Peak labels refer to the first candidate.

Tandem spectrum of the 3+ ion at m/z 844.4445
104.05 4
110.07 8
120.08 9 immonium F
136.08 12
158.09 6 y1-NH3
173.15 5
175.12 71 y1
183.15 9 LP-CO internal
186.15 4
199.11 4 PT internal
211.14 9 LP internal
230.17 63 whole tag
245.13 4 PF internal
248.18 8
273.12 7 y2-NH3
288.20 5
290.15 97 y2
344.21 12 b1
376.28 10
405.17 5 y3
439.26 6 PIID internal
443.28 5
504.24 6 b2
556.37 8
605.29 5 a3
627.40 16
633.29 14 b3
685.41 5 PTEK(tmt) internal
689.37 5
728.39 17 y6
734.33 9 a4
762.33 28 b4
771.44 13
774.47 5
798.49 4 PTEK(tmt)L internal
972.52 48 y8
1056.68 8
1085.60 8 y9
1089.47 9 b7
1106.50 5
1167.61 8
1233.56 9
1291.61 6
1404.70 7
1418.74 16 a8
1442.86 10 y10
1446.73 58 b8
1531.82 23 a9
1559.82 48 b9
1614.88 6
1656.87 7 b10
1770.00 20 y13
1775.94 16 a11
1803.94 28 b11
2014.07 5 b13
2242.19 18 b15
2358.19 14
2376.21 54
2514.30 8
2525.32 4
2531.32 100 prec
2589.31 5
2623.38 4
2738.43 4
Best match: (tmt)-NC(cam)EEPTEK(tmt)LPFPIIDDR - firm
Molecular formula: C106[13C]8H181N25[15N]2O35S | Calculated monoisotopic mass: 2530.3143 Da | Precursor mass error: -1.0 ppm | Bond coverage: 13 of 16 | Termini: one end was not made by the enzyme

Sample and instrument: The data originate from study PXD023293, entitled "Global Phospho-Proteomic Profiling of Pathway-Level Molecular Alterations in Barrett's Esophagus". The sample material stems from Homo sapiens. The sample was digested using trypsin. Acquisition instrument: Q Exactive HF-X. Fragment peaks have been charge-reduced to 1+ wherever their charge could be determined.